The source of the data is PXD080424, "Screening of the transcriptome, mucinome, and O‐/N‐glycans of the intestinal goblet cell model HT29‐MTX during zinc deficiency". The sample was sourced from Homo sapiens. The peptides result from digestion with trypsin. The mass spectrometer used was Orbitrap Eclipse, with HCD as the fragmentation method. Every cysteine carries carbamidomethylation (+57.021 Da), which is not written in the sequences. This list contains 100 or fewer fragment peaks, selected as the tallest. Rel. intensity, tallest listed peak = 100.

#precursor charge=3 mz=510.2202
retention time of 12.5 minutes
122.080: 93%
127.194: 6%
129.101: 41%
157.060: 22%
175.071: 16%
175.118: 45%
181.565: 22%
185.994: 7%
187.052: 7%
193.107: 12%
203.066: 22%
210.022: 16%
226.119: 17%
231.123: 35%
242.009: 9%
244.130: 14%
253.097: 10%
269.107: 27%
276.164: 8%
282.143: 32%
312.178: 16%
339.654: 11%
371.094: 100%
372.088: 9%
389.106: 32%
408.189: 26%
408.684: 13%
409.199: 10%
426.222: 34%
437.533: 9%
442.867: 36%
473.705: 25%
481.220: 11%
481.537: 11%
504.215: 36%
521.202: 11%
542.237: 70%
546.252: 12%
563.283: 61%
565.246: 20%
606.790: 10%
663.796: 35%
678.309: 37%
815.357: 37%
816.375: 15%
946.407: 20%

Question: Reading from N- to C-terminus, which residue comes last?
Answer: Arginine [R].

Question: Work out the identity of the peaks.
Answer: y1 at 175.118, y2 at 312.178, y3 at 426.222, y4 at 563.283, y4^2 at 282.143, y5 at 678.309, y5^2 at 339.654, y6 at 815.357, y6^2 at 408.189, y7 at 946.407, y7^2 at 473.705, y8^2 at 542.237, y10^2 at 663.796, y10^3 at 442.867, b2 at 203.066, y3-NH3 at 409.199, y4-NH3 at 546.252, b5-H2O at 565.246, a2 at 175.071, prec-H2O^3 at 504.215, DK internal at 244.130, HM internal at 269.107

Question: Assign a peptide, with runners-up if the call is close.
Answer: SDDKHMHDHNHR, confident, 99%